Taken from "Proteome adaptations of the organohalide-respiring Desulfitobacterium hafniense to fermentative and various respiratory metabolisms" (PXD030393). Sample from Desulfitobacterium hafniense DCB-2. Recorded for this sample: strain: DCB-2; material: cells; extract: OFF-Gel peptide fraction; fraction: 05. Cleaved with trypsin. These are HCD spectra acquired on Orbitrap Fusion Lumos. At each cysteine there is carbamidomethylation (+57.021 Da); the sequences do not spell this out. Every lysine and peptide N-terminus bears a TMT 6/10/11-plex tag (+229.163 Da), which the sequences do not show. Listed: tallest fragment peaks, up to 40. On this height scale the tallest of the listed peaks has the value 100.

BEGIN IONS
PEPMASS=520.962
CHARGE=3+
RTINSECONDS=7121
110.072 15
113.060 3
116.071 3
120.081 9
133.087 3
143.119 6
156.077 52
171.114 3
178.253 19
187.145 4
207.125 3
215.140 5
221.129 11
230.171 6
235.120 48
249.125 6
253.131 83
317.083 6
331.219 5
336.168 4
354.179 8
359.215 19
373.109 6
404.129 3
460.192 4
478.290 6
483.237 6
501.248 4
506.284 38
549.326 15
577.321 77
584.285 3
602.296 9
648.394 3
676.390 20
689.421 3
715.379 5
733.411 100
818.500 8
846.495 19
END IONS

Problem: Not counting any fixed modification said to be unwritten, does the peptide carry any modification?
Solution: Modifications to report: none.

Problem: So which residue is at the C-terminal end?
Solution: That is histidine (H).

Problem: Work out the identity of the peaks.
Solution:
  156.077 y1
  253.131 y2
  354.179 y3
  501.248 y4
  602.296 y5
  715.379 y6
  359.215 b1
  506.284 b2
  577.321 b3
  676.390 b4
  733.411 b5
  846.495 b6
  235.120 y2-H2O
  336.168 y3-H2O
  483.237 y4-H2O
  584.285 y5-H2O
  331.219 a1
  478.290 a2
  549.326 a3
  648.394 a4
  818.500 a6
  143.119 AV-CO internal
  171.114 AV internal
  187.145 LT-CO internal
  215.140 LT internal
  221.129 TF-CO internal
  249.125 TF internal
  110.072 immonium H
  120.081 immonium F
  230.171 tag ion

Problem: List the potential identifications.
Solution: EFAVGLLTFTPH [99%]

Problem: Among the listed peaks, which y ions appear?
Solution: y1, y2, y3, y4, y5 and y6.